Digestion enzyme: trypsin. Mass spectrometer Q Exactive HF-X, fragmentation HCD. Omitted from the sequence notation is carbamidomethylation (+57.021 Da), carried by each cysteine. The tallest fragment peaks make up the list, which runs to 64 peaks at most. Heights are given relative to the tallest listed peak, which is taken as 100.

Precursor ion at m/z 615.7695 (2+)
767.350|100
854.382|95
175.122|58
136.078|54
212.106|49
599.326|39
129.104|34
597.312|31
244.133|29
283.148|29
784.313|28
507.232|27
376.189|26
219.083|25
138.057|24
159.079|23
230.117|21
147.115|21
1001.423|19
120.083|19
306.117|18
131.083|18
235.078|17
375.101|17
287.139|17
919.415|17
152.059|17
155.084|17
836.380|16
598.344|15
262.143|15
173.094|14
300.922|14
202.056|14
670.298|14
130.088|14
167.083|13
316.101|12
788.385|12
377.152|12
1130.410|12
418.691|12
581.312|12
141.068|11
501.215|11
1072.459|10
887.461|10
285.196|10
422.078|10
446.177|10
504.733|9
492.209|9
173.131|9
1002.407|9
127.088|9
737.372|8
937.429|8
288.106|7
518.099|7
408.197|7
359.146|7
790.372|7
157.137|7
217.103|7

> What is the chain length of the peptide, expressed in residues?
It contains 11 residues.

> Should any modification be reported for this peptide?
Yes, list oxidation on M4.

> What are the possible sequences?
ASAM(+15.99)SPYMNDK
Probability correct: 0.99

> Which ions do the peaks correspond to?
147.12 → y1
262.14 → y2
376.19 → y3
507.23 → y4
670.30 → y5
767.35 → y6
854.38 → y7
1001.42 → y8
501.22 → y8++
1072.46 → y9
159.08 → b2
230.12 → b3
377.15 → b4
129.10 → y1-H2O
130.09 → y1-NH3
244.13 → y2-H2O
836.38 → y7-H2O
418.69 → y7-H2O++
937.43 → y8-CH4SO
492.21 → y8-H2O++
141.07 → b2-H2O
212.11 → b3-H2O
359.15 → b4-H2O
446.18 → b5-H2O
131.08 → a2
219.08 → internal-AM(+15.99)
235.08 → internal-M(+15.99)S
288.11 → internal-SAM(+15.99)-H2O
306.12 → internal-SAM(+15.99)
136.08 → immonium Y